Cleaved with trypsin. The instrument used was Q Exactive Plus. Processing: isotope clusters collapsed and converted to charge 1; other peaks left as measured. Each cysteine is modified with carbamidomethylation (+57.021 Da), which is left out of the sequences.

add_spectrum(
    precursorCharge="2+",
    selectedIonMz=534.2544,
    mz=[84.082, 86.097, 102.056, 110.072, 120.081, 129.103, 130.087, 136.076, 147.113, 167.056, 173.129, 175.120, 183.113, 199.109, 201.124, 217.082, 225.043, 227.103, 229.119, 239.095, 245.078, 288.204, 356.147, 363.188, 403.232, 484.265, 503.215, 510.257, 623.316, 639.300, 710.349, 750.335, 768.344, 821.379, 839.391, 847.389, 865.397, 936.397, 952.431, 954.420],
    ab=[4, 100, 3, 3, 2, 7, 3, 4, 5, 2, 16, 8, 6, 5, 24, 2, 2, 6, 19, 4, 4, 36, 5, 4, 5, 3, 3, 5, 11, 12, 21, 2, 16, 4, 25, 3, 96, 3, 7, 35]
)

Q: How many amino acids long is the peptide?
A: It contains 9 residues.

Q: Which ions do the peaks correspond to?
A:
- 86.097: immonium L/I
- 102.056: immonium E
- 136.076: immonium Y
- 175.120: y1
- 201.124: a2
- 217.082: ES internal
- 229.119: b2
- 245.078: DE internal
- 288.204: y2
- 403.232: y3
- 623.316: y5
- 710.349: y6
- 821.379: y7-H2O
- 839.391: y7
- 954.420: y8

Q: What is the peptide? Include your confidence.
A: IDESGYDIR
Est. probability: 99%

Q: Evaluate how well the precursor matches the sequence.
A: Computed m/z 534.2538, giving +1.1 ppm error.

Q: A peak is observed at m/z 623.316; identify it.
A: The ion y5 gives the peak at m/z 623.316; it corresponds to the last 5 residues (GYDIR), charge 1+.

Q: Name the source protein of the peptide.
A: Ribulose-phosphate 3-epimerase (rpe, A0ABD0BL66), residues 165 to 173.

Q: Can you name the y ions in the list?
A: y1, y2, y3, y5, y6, y7 and y8.